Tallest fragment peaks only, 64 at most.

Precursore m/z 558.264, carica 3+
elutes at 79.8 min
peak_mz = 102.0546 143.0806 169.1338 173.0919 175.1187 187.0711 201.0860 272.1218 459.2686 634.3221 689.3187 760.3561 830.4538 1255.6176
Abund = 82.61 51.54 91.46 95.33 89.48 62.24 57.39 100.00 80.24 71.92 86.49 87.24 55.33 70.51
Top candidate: AEAAIDAAAEADDAAAAR (90%)
Elemental formula: C67H109N21O29 | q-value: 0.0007 | Measured neutral mass: 1671.770 Da
Labelled peaks: y1 = 175.1187, y5 = 459.2686, y7 = 689.3187, y8 = 760.3561, b2 = 201.0860, b3 = 272.1218, a2 = 173.0919, internal AA = 143.0806, internal DA = 187.0711, E immonium = 102.0546

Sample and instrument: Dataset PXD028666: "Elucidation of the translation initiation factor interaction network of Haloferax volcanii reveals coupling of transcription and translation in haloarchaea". The sample is from Haloferax volcanii. The proteins were cleaved with trypsin. Mass spectrometer LTQ Orbitrap Velos, fragmentation HCD.